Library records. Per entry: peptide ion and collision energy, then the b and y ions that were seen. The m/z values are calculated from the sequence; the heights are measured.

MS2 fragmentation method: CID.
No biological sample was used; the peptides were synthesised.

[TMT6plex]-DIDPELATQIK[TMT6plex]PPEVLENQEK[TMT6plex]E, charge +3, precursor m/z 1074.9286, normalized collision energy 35
[345.197, 6%] <b1>
[458.281, 5%] <b2>
[505.318, 6%] <y2>
[573.308, 63%] <b3>
[634.361, 2%] <y3>
[722.380, 1%] <y10^2>
[762.419, 4%] <y4>
[770.906, 24%] <y11^2>
[799.404, 8%] <b5>
[841.990, 56%] <b11^2>
[876.462, 9%] <y5>
[890.516, 3%] <b12^2>
[912.488, 5%] <b6>
[939.043, 2%] <b13^2>
[949.535, 21%] <y12^2>
[983.525, 6%] <b7>
[1003.564, 9%] <b14^2>
[1005.505, 9%] <y6>
[1053.098, 10%] <b15^2>
[1084.572, 1%] <b8>
[1109.640, 2%] <b16^2>
[1118.589, 7%] <y7>
[1120.631, 6%] <y15^2>
[1156.149, 5%] <y16^2>
[1174.162, 2%] <b17^2>
[1212.631, 13%] <b9>
[1217.657, 8%] <y8>
[1231.183, 3%] <b18^2>
[1295.212, 2%] <b19^2>
[1325.715, 100%] <b10>
[1346.700, 2%] <y9>
[1359.734, 6%] <b20^2>
[1383.252, 3%] <y20^2>
[1439.794, 3%] <y21^2>
[1443.753, 7%] <y10>
[1540.806, 69%] <y11>
[1682.973, 8%] <b11>
[1898.063, 4%] <y12>

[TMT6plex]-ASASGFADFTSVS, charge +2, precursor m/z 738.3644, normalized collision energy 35
[750.398, 100%] <b6>
[821.435, 100%] <b7>
[936.462, 100%] <b8>
[1083.531, 100%] <b9>
[1184.578, 100%] <b10>

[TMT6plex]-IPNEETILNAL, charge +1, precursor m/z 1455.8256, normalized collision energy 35
[554.350, 3%] <b3>
[683.393, 11%] <b4>
[812.435, 23%] <b5>
[902.483, 1%] <y8>
[913.483, 43%] <b6>
[1026.567, 87%] <b7>
[1113.579, 39%] <y10>
[1139.651, 89%] <b8>
[1253.694, 81%] <b9>
[1324.731, 100%] <b10>

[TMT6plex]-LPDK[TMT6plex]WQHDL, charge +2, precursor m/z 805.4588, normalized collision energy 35
[343.254, 25%] <b1>
[384.188, 6%] <y3>
[456.800, 3%] <b4^2>
[528.295, 1%] <y6^2>
[549.839, 4%] <b5^2>
[555.334, 44%] <b3>
[613.869, 14%] <b6^2>
[634.335, 16%] <y8^2>
[682.398, 31%] <b7^2>
[698.326, 2%] <y5>
[739.911, 100%] <b8^2>
[912.592, 5%] <b4>
[1055.583, 40%] <y6>
[1098.671, 5%] <b5>
[1170.610, 1%] <y7>
[1226.730, 11%] <b6>
[1267.663, 47%] <y8>

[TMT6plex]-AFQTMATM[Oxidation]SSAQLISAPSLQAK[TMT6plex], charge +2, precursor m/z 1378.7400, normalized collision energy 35
[447.313, 10%] <y2>
[448.276, 7%] <b2>
[575.371, 10%] <y3>
[576.334, 17%] <b3>
[677.382, 13%] <b4>
[688.456, 10%] <y4>
[775.488, 5%] <y5>
[808.422, 8%] <b5>
[872.540, 100%] <y6>
[879.460, 8%] <b6>
[888.990, 2%] <y15^2>
[939.514, 2%] <y16^2>
[943.577, 28%] <y7>
[980.507, 5%] <b7>
[1030.609, 72%] <y8>
[1127.543, 9%] <b8>
[1143.693, 22%] <y9>
[1214.575, 10%] <b9>
[1228.640, 3%] <y21^2>
[1256.778, 11%] <y10>
[1301.607, 6%] <b10>
[1384.836, 3%] <y11>
[1455.873, 6%] <y12>
[1500.702, 11%] <b12>
[1542.905, 8%] <y13>
[1613.786, 13%] <b13>
[1629.937, 9%] <y14>
[1726.871, 22%] <b14>
[1813.903, 5%] <b15>
[1884.940, 6%] <b16>

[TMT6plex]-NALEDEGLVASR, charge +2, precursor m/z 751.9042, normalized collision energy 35
[333.188, 2%] <y3>
[344.213, 15%] <b1>
[415.250, 16%] <b2>
[432.257, 3%] <y4>
[528.334, 18%] <b3>
[545.341, 2%] <y5>
[602.362, 34%] <y6>
[657.377, 23%] <b4>
[731.405, 100%] <y7>
[772.404, 86%] <b5>
[846.432, 24%] <y8>
[901.446, 22%] <b6>
[958.468, 23%] <b7>
[975.474, 20%] <y9>
[1071.552, 23%] <b8>
[1088.558, 21%] <y10>
[1159.595, 20%] <y11>
[1170.620, 16%] <b9>
[1241.657, 7%] <b10>
[1328.690, 6%] <b11>

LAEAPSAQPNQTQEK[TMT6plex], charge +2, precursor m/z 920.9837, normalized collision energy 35
[376.276, 4%] <y1>
[385.208, 3%] <b4>
[482.261, 4%] <b5>
[505.318, 4%] <y2>
[537.293, 3%] <y7^2>
[569.293, 3%] <b6>
[633.377, 3%] <y3>
[636.841, 3%] <y9^2>
[640.330, 7%] <b7>
[680.357, 9%] <y10^2>
[728.883, 100%] <y11^2>
[734.425, 6%] <y4>
[764.402, 35%] <y12^2>
[768.389, 37%] <b8>
[828.923, 7%] <y13^2>
[862.483, 3%] <y5>
[864.442, 4%] <y14^2>
[865.441, 3%] <b9>
[976.526, 1%] <y6>
[979.484, 2%] <b10>
[1073.579, 75%] <y7>
[1107.543, 3%] <b11>
[1201.637, 19%] <y8>
[1208.591, 2%] <b12>
[1272.675, 3%] <y9>
[1359.707, 3%] <y10>
[1456.759, 14%] <y11>
[1465.692, 2%] <b14>

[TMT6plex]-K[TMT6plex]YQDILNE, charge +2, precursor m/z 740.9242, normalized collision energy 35
[262.103, 2%] <y2>
[375.187, 2%] <y3>
[488.271, 1%] <y4>
[497.292, 81%] <b4^2>
[553.834, 37%] <b5^2>
[587.428, 6%] <b1>
[610.376, 75%] <b6^2>
[667.398, 100%] <b7^2>
[750.491, 2%] <b2>
[878.550, 3%] <b3>
[993.577, 8%] <b4>
[1106.661, 7%] <b5>
[1219.745, 8%] <b6>

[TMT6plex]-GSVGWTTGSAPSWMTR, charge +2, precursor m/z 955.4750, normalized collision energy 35
[276.167, 1%] <y2>
[287.192, 9%] <b1>
[374.224, 39%] <b2>
[407.207, 6%] <y3>
[468.224, 2%] <y8^2>
[473.292, 52%] <b3>
[530.314, 59%] <b4>
[547.258, 4%] <y10^2>
[593.286, 11%] <y4>
[597.782, 2%] <y11^2>
[680.318, 16%] <y5>
[690.822, 5%] <y12^2>
[716.393, 62%] <b5>
[719.333, 4%] <y13^2>
[768.867, 3%] <y14^2>
[777.371, 92%] <y6>
[812.383, 5%] <y15^2>
[817.441, 47%] <b6>
[848.408, 40%] <y7>
[918.488, 37%] <b7>
[935.440, 20%] <y8>
[975.510, 26%] <b8>
[992.462, 62%] <y9>
[1062.542, 61%] <b9>
[1093.510, 67%] <y10>
[1133.579, 88%] <b10>
[1194.557, 100%] <y11>
[1230.632, 8%] <b11>
[1317.664, 14%] <b12>
[1380.636, 32%] <y12>
[1437.658, 83%] <y13>
[1503.743, 8%] <b13>
[1536.726, 21%] <y14>
[1623.758, 12%] <y15>
[1634.783, 7%] <b14>
[1735.831, 20%] <b15>

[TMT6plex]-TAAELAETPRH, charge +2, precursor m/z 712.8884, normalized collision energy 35
[331.218, 11%] <b1>
[355.683, 3%] <y6^2>
[402.255, 16%] <b2>
[409.231, 9%] <y3>
[473.292, 11%] <b3>
[510.278, 47%] <y4>
[512.265, 7%] <y9^2>
[602.335, 49%] <b4>
[635.354, 100%] <b10^2>
[639.321, 10%] <y5>
[715.419, 5%] <b5>
[786.456, 26%] <b6>
[823.442, 26%] <y7>
[915.498, 74%] <b7>
[952.485, 8%] <y8>
[1016.546, 24%] <b8>
[1023.522, 9%] <y9>
[1094.559, 17%] <y10>
[1113.599, 2%] <b9>
[1269.700, 10%] <b10>

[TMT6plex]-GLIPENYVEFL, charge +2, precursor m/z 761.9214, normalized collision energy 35
[279.170, 22%] <y2>
[400.276, 8%] <b2>
[408.213, 12%] <y3>
[507.281, 8%] <y4>
[513.360, 100%] <b3>
[610.413, 2%] <b4>
[670.345, 2%] <y5>
[739.455, 40%] <b5>
[853.498, 10%] <b6>
[1010.483, 94%] <y8>
[1016.561, 32%] <b7>
[1115.630, 38%] <b8>
[1244.672, 58%] <b9>